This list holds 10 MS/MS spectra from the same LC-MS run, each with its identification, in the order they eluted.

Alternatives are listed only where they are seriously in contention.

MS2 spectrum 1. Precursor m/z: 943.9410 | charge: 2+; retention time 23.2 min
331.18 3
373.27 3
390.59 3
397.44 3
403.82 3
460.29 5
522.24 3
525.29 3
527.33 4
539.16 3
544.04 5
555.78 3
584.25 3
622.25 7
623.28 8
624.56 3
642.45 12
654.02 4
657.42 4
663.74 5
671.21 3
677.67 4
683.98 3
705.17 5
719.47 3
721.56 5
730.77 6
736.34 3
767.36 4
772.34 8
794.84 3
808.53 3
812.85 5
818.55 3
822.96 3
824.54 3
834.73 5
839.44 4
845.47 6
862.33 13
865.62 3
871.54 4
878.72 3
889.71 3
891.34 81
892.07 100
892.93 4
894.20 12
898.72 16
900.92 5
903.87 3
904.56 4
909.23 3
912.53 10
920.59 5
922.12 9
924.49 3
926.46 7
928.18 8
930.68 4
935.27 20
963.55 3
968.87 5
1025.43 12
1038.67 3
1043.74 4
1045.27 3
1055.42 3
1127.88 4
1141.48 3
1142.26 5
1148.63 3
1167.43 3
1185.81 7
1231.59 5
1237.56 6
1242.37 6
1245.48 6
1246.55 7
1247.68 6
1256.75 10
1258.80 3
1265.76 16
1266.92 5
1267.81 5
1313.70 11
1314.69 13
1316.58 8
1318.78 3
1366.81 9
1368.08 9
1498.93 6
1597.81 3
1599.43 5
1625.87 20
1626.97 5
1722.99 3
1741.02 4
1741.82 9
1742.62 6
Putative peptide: RAETLAGYGC(cam)SVTC(cam)VDK (0.99)
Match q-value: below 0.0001 | Residues whose order the peaks leave open: R1-L5, G7-Y8, G9-C10, C14-V15, D16-K17
Labelled peaks: 622.25: y5; 623.28: y11++; 642.45: b6; 721.56: y6; 808.53: y7; 845.47: b8-NH3; 862.33: b8; 935.27: prec-H2O++; 1025.43: y9; 1148.63: b11-H2O; 1245.48: y11; 1265.76: b12; 1266.92: b12 M+1; 1316.58: y12; 1366.81: b13; 1625.87: b15; 1626.97: b15 M+1

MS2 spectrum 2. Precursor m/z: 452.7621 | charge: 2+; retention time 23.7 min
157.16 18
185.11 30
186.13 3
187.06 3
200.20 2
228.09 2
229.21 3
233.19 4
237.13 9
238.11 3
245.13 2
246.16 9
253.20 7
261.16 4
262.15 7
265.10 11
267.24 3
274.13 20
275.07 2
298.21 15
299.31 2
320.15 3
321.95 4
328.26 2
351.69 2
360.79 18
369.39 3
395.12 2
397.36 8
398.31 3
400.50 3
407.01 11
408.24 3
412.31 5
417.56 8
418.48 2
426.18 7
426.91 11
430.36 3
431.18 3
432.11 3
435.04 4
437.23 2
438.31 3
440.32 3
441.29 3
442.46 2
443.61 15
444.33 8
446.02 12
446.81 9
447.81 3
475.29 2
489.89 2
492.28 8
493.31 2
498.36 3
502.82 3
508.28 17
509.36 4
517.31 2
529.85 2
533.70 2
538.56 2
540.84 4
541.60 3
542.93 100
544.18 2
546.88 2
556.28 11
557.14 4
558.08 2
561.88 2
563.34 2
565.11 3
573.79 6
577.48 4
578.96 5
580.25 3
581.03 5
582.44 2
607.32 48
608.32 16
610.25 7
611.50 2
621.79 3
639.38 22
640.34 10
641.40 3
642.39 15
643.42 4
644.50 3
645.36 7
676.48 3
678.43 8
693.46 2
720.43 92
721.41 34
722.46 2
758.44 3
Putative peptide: ALIVTMEK (0.99)
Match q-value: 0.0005 | Protein match: Large ribosomal subunit protein uL4 (rplD, A0AAC9W202) | Residues whose order the peaks leave open: A1-L2, M6-E7
Labelled peaks: 157.16: a2; 185.11: b2; 298.21: b3; 360.79: y6++; 397.36: b4; 398.31: b4 M+1; 443.61: prec-H2O++; 498.36: b5; 508.28: y4; 509.36: y4 M+1; 607.32: y5; 608.32: y5 M+1; 720.43: y6; 721.41: y6 M+1; 758.44: b7

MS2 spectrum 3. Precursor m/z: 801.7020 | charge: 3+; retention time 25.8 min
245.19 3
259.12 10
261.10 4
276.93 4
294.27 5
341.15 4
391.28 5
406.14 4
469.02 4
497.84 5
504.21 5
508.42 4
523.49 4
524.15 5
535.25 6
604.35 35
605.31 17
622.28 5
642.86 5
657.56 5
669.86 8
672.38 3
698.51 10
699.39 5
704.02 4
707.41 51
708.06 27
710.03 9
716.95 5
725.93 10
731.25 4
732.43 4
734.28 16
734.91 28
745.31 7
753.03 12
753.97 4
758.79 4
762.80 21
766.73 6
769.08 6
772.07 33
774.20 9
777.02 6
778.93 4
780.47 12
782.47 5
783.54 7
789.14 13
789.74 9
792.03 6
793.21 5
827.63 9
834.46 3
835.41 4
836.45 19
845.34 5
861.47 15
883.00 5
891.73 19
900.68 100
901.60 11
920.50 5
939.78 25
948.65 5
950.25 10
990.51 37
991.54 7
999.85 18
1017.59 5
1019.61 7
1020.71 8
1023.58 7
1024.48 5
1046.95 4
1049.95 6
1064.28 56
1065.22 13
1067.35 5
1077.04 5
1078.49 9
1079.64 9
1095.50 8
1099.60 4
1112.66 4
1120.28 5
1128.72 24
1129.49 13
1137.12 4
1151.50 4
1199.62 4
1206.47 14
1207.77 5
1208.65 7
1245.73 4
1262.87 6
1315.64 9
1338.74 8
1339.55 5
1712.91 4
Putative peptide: TLTPISEEKDEAVEEQPTEEE (0.99)
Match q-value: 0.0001 | Residues whose order the peaks leave open: T1-I5, S6-V13, P17-T18
Labelled peaks: 259.12: y2-H2O; 406.14: y3; 508.42: b5-H2O; 604.35: y5; 605.31: y5 M+1; 698.51: b13-H2O++; 707.41: b13++; 732.43: y6; 772.07: b14++; 827.63: b15-H2O++; 836.45: b15++; 861.47: y7; 891.73: b16-H2O++; 900.68: b16++; 939.78: y16++; 990.51: y8; 991.54: y8 M+1; 999.85: b18++ or b9; 1064.28: b19++; 1128.72: b20++

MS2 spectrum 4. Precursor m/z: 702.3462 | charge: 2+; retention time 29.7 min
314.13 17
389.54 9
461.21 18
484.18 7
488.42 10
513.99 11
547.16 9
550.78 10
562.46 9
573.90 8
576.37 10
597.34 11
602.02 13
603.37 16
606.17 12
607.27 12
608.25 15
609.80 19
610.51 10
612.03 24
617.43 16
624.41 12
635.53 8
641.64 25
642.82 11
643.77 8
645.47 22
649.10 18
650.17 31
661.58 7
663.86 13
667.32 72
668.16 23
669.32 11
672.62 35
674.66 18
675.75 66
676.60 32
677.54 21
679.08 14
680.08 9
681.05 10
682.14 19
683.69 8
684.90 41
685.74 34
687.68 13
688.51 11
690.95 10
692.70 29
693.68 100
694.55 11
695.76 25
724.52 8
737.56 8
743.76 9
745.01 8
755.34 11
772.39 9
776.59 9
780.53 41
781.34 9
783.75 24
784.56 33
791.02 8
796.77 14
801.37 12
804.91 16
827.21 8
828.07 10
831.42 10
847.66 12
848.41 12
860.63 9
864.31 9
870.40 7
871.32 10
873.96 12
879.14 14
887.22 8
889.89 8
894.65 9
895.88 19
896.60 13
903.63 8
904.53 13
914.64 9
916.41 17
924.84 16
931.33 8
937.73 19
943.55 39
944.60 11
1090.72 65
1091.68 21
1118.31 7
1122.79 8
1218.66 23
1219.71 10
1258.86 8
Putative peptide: NAQFYYEVLEK (0.99)
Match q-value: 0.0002 | Protein match: HTH tetR-type domain-containing protein (B2M23_20625, A0AAC9QXY5) | Residues whose order the peaks leave open: N1-A2, V8-K11
Labelled peaks: 314.13: b3; 461.21: b4; 488.42: y4; 617.43: y5; 624.41: b5; 693.68: prec-H2O++; 780.53: y6; 781.34: y6 M+1; 916.41: b7; 943.55: y7; 944.60: y7 M+1; 1090.72: y8; 1091.68: y8 M+1; 1218.66: y9; 1219.71: y9 M+1

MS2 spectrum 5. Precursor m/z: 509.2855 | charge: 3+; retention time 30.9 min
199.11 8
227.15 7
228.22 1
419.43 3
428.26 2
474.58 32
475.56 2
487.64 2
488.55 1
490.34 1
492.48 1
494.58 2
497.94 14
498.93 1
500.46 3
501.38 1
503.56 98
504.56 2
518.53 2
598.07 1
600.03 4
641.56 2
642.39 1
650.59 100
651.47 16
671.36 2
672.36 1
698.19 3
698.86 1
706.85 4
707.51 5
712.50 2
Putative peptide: LLTYHNLYFTLK (0.90)
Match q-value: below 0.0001 | Protein match: Queuine tRNA-ribosyltransferase (tgt, A0AAC9W301) | Residues whose order the peaks leave open: H5-L7, Y8-K12
Labelled peaks: 199.11: a2; 227.15: b2; 419.43: b7-H2O++; 503.56: prec-H2O+++; 518.53: y8++; 600.03: y9++; 650.59: y10++; 671.36: y5; 706.85: y11++

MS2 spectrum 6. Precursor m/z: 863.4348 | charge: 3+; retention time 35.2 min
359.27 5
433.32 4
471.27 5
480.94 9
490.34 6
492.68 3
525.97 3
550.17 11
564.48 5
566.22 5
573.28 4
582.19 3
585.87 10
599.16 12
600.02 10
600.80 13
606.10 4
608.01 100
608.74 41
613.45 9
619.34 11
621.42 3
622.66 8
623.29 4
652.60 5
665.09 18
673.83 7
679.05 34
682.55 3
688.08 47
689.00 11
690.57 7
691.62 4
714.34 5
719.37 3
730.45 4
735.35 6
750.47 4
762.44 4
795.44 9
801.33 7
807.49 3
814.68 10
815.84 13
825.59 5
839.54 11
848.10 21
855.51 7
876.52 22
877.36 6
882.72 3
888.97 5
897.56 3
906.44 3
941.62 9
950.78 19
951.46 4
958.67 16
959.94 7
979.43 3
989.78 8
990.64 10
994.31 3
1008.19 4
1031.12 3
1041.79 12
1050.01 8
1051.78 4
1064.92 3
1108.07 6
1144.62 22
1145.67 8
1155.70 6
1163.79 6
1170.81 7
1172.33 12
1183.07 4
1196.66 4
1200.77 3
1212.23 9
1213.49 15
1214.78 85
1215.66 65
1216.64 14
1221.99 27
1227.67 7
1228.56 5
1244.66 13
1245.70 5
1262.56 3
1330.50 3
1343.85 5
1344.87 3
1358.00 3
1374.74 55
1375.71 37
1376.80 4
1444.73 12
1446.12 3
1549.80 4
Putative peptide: IMHVSNLYWTEPQIDAAEMLVK (0.99)
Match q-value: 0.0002 | Protein match: Acetylornithine aminotransferase (argD, A0AAC9QX44) | Residues whose order the peaks leave open: I1-L7, P12-I14, D15-A16
Labelled peaks: 359.27: y3; 490.34: y4; 608.01: y11++; 619.34: y5; 679.05: b11-H2O++; 688.08: b11++; 690.57: y6; 691.62: y6 M+1; 795.44: b7; 815.84: y14++; 848.10: b14-H2O++; 876.52: y8; 877.36: y8 M+1; 897.56: y15++; 958.67: b8; 1050.01: b18++; 1144.62: b9; 1145.67: b9 M+1; 1172.33: b20++; 1196.66: y11-H2O; 1214.78: y11; 1215.66: y11 M+1; 1221.99: b21++; 1227.67: b10-H2O; 1228.56: b10-H2O M+1; 1343.85: y12; 1344.87: y12 M+1; 1374.74: b11; 1375.71: b11 M+1; 1444.73: y13

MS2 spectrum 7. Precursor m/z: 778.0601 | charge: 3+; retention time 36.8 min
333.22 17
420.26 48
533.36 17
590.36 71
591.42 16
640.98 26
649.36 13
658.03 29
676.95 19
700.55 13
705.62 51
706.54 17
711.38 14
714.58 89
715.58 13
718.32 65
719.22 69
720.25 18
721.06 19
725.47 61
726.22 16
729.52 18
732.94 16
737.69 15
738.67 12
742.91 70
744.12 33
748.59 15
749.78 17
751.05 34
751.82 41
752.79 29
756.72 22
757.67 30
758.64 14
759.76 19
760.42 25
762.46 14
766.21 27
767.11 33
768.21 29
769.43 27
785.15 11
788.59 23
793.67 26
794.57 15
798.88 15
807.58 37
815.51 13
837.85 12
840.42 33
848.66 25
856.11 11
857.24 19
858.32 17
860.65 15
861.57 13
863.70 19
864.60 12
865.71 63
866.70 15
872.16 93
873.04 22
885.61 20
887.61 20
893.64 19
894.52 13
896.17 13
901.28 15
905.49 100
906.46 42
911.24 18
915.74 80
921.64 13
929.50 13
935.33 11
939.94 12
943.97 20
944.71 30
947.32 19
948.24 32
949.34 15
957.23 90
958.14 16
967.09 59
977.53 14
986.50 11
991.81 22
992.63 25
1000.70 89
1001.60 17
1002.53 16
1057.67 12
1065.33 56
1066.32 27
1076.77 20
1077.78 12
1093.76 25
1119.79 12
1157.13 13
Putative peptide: AKEEINAQSLETLWEGLSEGK (0.99)
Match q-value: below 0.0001 | Protein match: DUF3887 domain-containing protein (B2M23_10145, A0AAC9W3G8) | Residues whose order the peaks leave open: A1-T12
Labelled peaks: 333.22: y3; 420.26: y4; 533.36: y5; 590.36: y6; 591.42: y6 M+1; 658.03: b12++; 714.58: b13++; 719.22: y7; 720.25: y7 M+1; 807.58: b14++; 872.16: b15++; 905.49: y8; 906.46: y8 M+1; 957.23: b17++; 1000.70: b18++; 1065.33: b19++; 1093.76: b20++

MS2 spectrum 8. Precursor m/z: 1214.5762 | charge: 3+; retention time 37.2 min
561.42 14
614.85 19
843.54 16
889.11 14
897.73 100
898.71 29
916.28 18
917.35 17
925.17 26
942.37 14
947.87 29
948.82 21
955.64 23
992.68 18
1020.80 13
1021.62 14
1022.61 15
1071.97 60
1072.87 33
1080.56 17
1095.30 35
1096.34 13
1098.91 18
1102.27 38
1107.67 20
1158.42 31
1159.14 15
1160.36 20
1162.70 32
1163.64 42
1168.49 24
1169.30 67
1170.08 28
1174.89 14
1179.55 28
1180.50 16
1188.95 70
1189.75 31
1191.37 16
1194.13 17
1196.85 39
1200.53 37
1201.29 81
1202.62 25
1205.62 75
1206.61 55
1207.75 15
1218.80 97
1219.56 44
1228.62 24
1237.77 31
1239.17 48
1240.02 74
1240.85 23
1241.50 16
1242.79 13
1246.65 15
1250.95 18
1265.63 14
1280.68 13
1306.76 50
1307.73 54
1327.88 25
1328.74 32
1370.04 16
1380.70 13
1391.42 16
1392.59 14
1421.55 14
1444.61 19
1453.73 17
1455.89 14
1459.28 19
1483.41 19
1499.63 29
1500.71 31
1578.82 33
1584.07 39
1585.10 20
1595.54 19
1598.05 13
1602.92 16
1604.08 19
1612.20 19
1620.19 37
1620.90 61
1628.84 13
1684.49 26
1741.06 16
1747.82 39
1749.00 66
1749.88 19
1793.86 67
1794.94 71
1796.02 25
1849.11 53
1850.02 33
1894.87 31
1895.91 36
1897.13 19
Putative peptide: SGLKPEDIDC(cam)IVTATFTPENFTPSC(cam)AC(cam)LIQEK (0.90)
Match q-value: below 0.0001 | Protein match: Beta-ketoacyl-[acyl-carrier-protein] synthase III (fabH, A0AAC9QW30) | Residues whose order the peaks leave open: S1-K4, P5-D9, C10-I11, T15-F16, P18-N20, P23-C25, A26-I29, Q30-K32
Labelled peaks: 614.85: b11++; 843.54: y7-H2O; 897.73: y15++; 925.17: b17++; 947.87: y16++; 955.64: b9; 1021.62: y8 or y17++; 1071.97: y18++; 1095.30: b20++; 1107.67: y19++; 1158.42: y20++; 1168.49: b21++; 1205.62: y10; 1206.61: y10 M+1; 1228.62: b11; 1306.76: y11; 1327.88: b12; 1391.42: b25++; 1453.73: y12; 1499.63: b14; 1500.71: b14 M+1; 1620.19: b29++; 1628.84: y28++; 1747.82: b16; 1793.86: y15; 1794.94: y15 M+1; 1849.11: b17; 1850.02: b17 M+1; 1894.87: y16; 1895.91: y16 M+1

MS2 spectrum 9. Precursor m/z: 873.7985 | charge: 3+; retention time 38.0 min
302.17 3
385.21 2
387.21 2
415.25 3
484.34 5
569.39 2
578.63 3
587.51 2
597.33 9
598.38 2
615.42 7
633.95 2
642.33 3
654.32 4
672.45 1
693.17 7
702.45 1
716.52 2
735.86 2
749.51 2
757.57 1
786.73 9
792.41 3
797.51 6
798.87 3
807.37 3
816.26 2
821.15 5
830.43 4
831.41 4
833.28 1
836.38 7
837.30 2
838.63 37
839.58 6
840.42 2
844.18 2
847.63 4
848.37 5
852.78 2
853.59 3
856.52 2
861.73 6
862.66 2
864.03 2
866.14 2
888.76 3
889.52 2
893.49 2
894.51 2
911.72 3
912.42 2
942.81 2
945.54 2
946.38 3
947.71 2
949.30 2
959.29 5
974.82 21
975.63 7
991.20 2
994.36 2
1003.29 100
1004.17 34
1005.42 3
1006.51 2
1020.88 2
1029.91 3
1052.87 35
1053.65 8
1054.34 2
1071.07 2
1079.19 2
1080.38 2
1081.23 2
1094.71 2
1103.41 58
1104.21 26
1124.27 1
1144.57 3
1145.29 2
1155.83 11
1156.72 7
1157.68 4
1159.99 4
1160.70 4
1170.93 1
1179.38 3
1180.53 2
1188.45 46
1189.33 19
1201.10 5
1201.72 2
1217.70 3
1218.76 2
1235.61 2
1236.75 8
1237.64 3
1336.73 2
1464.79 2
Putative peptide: IMGLTVGGDDYITKPFNPLEVIAR (0.99)
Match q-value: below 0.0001 | Residues whose order the peaks leave open: I1-M2, G8-D9, D10-I12, P15-F16, P18-R24
Labelled peaks: 302.17: b3; 415.25: b4; 597.33: b6-H2O; 598.38: b6-H2O M+1; 615.42: b6; 693.17: y12++; 786.73: y22-H2O+++; 797.51: y7; 888.76: y15++; 911.72: y8; 974.82: y17++; 1003.29: y18++; 1052.87: y19++; 1103.41: y20++; 1155.83: y10; 1156.72: y10 M+1; 1188.45: y22++; 1336.73: b13

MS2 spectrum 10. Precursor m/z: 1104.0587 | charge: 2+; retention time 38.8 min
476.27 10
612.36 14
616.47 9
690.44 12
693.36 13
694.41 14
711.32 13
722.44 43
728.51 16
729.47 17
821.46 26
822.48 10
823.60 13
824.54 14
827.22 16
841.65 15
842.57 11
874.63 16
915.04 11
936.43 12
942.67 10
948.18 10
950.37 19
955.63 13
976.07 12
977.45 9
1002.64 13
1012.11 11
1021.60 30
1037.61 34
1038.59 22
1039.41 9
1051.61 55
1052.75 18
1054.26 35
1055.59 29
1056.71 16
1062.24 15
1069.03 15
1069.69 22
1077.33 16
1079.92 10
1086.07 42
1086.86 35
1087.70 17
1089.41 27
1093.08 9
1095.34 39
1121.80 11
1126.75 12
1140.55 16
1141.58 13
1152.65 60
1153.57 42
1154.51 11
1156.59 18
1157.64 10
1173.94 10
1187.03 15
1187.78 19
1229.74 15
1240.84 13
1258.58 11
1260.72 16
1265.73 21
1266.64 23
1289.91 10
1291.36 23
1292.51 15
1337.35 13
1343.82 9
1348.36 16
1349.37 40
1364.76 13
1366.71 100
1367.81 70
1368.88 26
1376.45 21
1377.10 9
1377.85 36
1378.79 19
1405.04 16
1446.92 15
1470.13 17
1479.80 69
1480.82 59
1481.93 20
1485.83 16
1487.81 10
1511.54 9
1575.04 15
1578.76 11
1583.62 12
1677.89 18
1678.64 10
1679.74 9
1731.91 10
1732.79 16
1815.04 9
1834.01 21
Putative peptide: SNLENAVITLTTEVDMTEVK (0.99)
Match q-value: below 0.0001 | Residues whose order the peaks leave open: S1-A6, D15-M16, T17-K20
Labelled peaks: 476.27: y4; 612.36: b6-NH3; 711.32: b7-NH3; 722.44: y6; 728.51: b7; 821.46: y7; 822.48: y7 M+1; 824.54: b8-NH3; 942.67: b9; 950.37: y8; 1037.61: b10-H2O; 1051.61: y9; 1052.75: y9 M+1; 1055.59: b10; 1056.71: b10 M+1; 1095.34: prec-H2O++; 1152.65: y10; 1153.57: y10 M+1; 1156.59: b11; 1157.64: b11 M+1; 1229.74: a12; 1265.73: y11; 1366.71: y12; 1367.81: y12 M+1; 1479.80: y13; 1480.82: y13 M+1; 1485.83: b14; 1578.76: y14; 1731.91: b16

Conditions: Sample species: Eubacterium limosum. Proteins were subjected to digestion with trypsin. Mass spectrometer: Orbitrap Fusion. The fragment scans are low resolution (about ±0.5 m/z).